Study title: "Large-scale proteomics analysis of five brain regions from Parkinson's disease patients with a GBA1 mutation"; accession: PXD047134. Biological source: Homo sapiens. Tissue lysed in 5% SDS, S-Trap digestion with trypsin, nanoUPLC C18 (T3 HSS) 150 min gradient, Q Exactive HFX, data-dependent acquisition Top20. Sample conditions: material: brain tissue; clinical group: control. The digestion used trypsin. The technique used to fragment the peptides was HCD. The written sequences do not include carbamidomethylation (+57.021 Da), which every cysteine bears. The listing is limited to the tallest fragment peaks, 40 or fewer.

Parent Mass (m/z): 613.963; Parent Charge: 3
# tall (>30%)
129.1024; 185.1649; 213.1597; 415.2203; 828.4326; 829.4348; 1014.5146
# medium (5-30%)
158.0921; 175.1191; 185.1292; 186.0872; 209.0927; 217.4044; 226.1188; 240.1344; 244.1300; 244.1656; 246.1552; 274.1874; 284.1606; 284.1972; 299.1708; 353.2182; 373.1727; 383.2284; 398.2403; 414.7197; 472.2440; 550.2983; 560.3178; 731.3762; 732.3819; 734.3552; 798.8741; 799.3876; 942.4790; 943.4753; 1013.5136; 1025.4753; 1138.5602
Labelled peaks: y1+ +R = 175.12, y2+ +V = 274.19, y4+ +FE = 550.30, y12++ = 734.36, y13++ +E = 798.87, b2+ +DK = 244.13, b3+ +E = 373.17, y1-NH3+ = 158.09, b2-H2O+ = 226.12
Putative peptide: DKETTENENTKFEVR - 90%
Modified residues: none
Formula: C76H122N22O31
Monoisotopic mass: 1838.8646 Da
Bond coverage: 5 of 14
Protein match: Secretogranin-1 (CHGB, P05060)
Position in protein: 70-84
Protein's organism: Homo sapiens
Observed mass: 1838.867 Da
Residues the ladder does not order: D1-K2, T4-K11, F12-E13
Further peaks fit a co-eluting peptide: VLANPGNSQVAR (2+), giving b2+ = 213.16, y2+ = 246.16, b3+ = 284.20, b4+ = 398.24, y5+ = 560.32, y7+ = 731.38, y8+ = 828.43, y9+ = 942.48, y10+ = 1013.51